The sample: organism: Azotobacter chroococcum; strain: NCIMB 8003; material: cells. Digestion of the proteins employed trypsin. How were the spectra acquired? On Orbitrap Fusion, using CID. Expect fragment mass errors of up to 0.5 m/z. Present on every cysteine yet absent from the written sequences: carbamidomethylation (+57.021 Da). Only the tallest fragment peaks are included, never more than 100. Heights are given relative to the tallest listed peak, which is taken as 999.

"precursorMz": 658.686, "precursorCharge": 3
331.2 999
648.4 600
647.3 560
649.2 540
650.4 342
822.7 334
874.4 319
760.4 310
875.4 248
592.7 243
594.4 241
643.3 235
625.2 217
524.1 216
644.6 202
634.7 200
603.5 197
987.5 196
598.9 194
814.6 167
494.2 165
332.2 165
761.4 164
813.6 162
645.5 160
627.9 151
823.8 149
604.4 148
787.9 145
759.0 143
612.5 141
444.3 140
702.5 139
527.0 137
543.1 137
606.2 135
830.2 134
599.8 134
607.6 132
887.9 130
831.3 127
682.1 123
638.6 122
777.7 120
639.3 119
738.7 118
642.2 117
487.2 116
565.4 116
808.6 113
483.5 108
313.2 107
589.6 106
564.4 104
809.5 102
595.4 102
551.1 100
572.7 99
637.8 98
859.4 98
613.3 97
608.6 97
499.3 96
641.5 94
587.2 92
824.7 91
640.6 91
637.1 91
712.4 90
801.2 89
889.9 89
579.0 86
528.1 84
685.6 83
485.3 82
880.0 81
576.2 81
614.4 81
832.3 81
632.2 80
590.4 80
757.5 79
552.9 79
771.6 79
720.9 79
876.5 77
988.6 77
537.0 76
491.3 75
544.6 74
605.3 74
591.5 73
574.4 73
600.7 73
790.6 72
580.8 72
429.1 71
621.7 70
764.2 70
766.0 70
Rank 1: EGKLALGGTCLNVGCIPSK
Confidence in the match: firm, 99%
Molecular formula: C83H144N24O27S2
Bonds covered: 7 of 18
Observed mass: 1973.036 Da
Assigned peaks: 313.2 = y3-H2O, 331.2 = y3, 444.3 = y4, 494.2 = y9(2+) or b10(2+), 499.3 = b5, 574.4 = y10(2+), 594.4 = b6-H2O, 612.5 = b6, 643.3 = y6-H2O, 648.4 = b13-H2O(2+), 682.1 = y13(2+), 760.4 = y7, 761.4 = y7 M+1, 766.0 = b15(2+), 822.7 = b16(2+), 874.4 = y8, 987.5 = y9 or b10